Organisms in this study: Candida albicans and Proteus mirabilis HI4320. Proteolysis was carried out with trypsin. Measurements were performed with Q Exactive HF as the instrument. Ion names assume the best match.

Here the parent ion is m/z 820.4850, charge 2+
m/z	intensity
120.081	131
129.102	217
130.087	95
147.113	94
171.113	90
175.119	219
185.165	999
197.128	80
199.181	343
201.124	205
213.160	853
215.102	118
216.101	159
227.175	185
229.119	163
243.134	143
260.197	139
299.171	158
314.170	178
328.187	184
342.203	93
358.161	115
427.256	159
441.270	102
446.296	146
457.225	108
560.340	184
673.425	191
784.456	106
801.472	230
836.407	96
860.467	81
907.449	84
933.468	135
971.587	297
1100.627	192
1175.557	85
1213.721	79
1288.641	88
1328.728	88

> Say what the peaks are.
- 147.113: y1 +K
- 260.197: y2 +L
- 446.296: y4 +SV
- 560.340: y5 +N
- 673.425: y6 +L
- 801.472: y7 +Q
- 971.587: y9 +GI
- 1100.627: y10 +E
- 1213.721: y11 +L
- 1328.728: y12 +D
- 213.160: b2 +IV
- 427.256: b4 +VD
- 129.102: y1-H2O
- 130.087: y1-NH3
- 784.456: y7-NH3
- 185.165: a2
- 171.113: int GI
- 201.124: int DL-CO
- 215.102: int VD
- 229.119: int DL
- 243.134: int LE
- 299.171: int GIQ
- 314.170: int VVD
- 328.187: int VDL
- 358.161: int DLE

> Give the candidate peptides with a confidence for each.
  IVVDLEGIQLNSVLK, very high, 99%

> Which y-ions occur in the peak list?
y1, y2, y4, y5, y6, y7, y9, y10, y11 and y12.